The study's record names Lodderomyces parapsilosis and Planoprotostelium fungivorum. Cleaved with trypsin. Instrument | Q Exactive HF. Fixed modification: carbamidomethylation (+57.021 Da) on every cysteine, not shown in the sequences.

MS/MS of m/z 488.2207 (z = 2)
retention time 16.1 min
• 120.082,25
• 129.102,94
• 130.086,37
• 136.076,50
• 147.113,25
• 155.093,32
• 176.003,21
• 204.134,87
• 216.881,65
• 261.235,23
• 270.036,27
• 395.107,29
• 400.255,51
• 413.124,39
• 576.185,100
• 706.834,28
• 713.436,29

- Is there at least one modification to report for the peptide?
  No modifications to list.

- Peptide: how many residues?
  8 residues long.

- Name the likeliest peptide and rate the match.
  {"HCDYPVGK": 0.99}

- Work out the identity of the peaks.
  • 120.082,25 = ?
• 129.102,94 = y1-18
• 130.086,37 = y1-17
• 136.076,50 = imm. Y
• 147.113,25 = y1
• 155.093,32 = ?
• 176.003,21 = ?
• 204.134,87 = y2
• 216.881,65 = ?
• 261.235,23 = ?
• 270.036,27 = ?
• 395.107,29 = ?
• 400.255,51 = y4
• 413.124,39 = b3
• 576.185,100 = b4
• 706.834,28 = ?
• 713.436,29 = ?

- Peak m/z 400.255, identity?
  m/z 400.255 is due to y4, that is, the last 4 residues (PVGK), charge 1+.